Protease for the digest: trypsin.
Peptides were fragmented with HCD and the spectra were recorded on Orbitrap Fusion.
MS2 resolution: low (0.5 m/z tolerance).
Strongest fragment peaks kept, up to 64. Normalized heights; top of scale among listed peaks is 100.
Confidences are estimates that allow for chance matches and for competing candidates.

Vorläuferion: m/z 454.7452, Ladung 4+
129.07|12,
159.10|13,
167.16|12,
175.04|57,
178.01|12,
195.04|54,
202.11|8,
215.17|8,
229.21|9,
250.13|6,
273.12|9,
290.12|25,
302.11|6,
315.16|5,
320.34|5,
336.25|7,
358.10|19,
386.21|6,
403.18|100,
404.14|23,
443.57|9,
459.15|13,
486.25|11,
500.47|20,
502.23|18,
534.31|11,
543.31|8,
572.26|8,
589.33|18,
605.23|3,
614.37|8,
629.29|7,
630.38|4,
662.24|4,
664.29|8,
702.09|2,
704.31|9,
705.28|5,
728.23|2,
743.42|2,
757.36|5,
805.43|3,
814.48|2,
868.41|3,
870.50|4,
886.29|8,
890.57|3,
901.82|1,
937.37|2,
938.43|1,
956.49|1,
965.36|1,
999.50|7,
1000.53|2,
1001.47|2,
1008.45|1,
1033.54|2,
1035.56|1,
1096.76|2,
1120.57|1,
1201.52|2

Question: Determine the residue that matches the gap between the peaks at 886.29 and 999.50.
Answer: Here the gap is 113.21, a match for leucine or isoleucine (L/I) with its residue mass of 113.08.

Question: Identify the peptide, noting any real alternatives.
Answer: GHYTIGKELIDSVLDR
Estimated confidence: 99%

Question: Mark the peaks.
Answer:
403.18  y3
175.04  y1
195.04  b2
290.12  y2
404.14  y3 isotope
500.47  b9^2
358.10  b3
589.33  y5
502.23  y4
459.15  b4
167.16  a2
178.01  b2-17
273.12  y2-17
704.31  y6
443.57  b8^2
572.26  b5
886.29  b8
202.11  y3^2
629.29  b6
999.50  b9
386.21  y3-17
315.16  b6^2
757.36  b7
705.28  y6 isotope
605.23  b11-18^2
868.41  b8-18
1000.53  b9 isotope

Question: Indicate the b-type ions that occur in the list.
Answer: b2, b3, b4, b5, b6, b7, b8 and b9.

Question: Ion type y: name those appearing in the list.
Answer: y1, y2, y3, y4, y5 and y6.

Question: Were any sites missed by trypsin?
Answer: 1, on the C-terminal side of K7.

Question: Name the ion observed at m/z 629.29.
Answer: m/z 629.29, ion b6, the first 6 residues (GHYTIG), charge 1+.